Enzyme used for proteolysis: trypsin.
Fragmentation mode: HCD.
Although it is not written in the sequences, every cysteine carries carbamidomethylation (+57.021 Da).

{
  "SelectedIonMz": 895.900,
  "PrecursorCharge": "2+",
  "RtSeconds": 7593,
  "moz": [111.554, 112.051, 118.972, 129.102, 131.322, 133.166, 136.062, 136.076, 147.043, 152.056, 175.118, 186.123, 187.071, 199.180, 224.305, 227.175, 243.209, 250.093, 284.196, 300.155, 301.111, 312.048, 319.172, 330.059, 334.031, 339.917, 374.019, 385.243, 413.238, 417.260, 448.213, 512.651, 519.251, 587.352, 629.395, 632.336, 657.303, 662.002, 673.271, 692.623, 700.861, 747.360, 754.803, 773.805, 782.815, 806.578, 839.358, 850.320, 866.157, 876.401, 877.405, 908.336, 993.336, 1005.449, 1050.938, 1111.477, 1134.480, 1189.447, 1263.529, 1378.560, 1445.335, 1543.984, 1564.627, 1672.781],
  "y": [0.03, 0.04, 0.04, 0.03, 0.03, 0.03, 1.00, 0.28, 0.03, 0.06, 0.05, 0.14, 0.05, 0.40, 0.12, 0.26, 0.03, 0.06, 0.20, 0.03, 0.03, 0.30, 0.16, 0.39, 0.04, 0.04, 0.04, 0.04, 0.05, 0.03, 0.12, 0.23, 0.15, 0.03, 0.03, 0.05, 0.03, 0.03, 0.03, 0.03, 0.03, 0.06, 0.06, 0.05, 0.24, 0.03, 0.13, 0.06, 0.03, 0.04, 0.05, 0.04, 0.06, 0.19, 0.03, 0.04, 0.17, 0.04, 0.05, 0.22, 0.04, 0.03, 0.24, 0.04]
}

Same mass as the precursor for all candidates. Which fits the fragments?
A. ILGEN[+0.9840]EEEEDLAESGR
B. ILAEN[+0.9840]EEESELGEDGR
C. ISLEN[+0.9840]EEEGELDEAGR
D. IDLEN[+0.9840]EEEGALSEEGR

Answer: A

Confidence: 99%
Ions assigned: 175.118 -> y1, 319.172 -> y3, 448.213 -> y4, 519.251 -> y5, 632.336 -> y6, 747.360 -> y7, 876.401 -> y8, 1005.449 -> y9, 1134.480 -> y10, 1263.529 -> y11, 1378.560 -> y12, 1564.627 -> y14, 782.815 -> y14²⁺, 839.358 -> y15²⁺, 227.175 -> b2, 284.196 -> b3, 413.238 -> b4, 657.303 -> b6, 773.805 -> y14-H2O²⁺, 199.180 -> a2, 385.243 -> a4, 187.071 -> int. GE, 300.155 -> int. LGE